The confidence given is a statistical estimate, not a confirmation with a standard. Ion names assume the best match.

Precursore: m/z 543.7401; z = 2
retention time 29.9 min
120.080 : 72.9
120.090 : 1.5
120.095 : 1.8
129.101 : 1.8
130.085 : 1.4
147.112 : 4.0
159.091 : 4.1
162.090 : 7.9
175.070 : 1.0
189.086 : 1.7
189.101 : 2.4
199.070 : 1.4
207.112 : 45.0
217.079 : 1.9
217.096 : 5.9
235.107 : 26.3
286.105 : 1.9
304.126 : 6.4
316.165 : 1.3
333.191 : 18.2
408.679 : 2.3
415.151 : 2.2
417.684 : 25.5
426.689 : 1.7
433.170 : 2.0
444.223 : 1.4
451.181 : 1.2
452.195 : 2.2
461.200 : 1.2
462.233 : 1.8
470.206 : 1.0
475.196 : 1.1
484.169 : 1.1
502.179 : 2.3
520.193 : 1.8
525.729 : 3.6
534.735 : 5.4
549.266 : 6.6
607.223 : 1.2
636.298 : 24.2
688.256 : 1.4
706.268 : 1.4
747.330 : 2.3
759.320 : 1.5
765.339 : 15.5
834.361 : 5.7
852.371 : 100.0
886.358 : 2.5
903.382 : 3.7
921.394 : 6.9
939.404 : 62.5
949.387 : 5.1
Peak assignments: y_7 852.371; imm. F 120.080; y_8 939.404; a_2 207.112; b_2 235.107; y_7-H2O²⁺ 417.684; y_5 636.298; y_2 333.191; y_6 765.339; y_8-H2O 921.394; y_4 549.266; b_3-H2O 304.126; b_2-H2O 217.096; y_7-H2O 834.361; parent-H2O²⁺ 534.735; imm. W 159.091; y_1 147.112; y_6-H2O 747.330; b_4-H2O 433.170; y_3 462.233; y_1-H2O 129.101; y_7²⁺ 426.689; y_3-H2O 444.223; y_1-NH3 130.085; y_2-NH3 316.165; b_4 451.181; y_8-H2O²⁺ 461.200; y_8²⁺ 470.206; SS internal 175.070
Best match: FSSESSEWK
Confidence: almost certain
Could also be: -
Molecular formula: C48H67N11O18
Precursor error: -0.8 ppm
Matched intensity: 89%
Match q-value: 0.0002
Precursor neutral mass: 1085.466 Da

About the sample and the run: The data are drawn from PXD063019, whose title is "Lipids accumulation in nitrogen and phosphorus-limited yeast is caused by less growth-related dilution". The study covers Yarrowia lipolytica and Rhodotorula toruloides. Recorded for this sample: strain: IFO0880; material: cells; method: label-free data-dependent acquisition, Orbitrap Fusion Lumos. The protein sample was treated with trypsin for digestion. MS/MS fragmentation: HCD.